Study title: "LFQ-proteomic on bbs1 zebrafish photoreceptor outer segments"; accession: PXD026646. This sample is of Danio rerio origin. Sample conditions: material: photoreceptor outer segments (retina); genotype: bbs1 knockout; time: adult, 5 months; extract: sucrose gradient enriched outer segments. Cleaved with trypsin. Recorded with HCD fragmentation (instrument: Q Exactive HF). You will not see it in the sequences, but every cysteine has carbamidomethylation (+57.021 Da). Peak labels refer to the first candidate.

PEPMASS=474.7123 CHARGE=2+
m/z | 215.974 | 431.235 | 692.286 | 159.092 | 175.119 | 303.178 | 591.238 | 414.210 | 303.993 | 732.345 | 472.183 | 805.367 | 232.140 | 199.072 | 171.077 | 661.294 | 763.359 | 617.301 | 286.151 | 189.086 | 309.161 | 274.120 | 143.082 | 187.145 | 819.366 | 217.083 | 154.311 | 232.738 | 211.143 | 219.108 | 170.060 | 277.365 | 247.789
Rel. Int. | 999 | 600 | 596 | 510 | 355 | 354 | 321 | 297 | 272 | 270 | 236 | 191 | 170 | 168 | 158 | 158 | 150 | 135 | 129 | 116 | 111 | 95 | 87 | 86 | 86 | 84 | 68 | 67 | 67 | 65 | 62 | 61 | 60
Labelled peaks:
175.119: y1 +R
303.178: y2 +Q
431.235: y3 +Q
309.161: y4^2 +W
732.345: y5 +D
819.366: y6 +S
217.083: b2 +ES
286.151: y2-NH3
414.210: y3-NH3
199.072: b2-H2O
189.086: a2
159.092: immonium W
Matches:
#1 ESDWQQR (near certain, 99%)
Mods: none
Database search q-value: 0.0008
Protein match: Amphiphysin isoform X1 (amph, A0A8M3AXC2)
Residues: 1281-1287
Organism: Danio rerio
Order taken from the database: none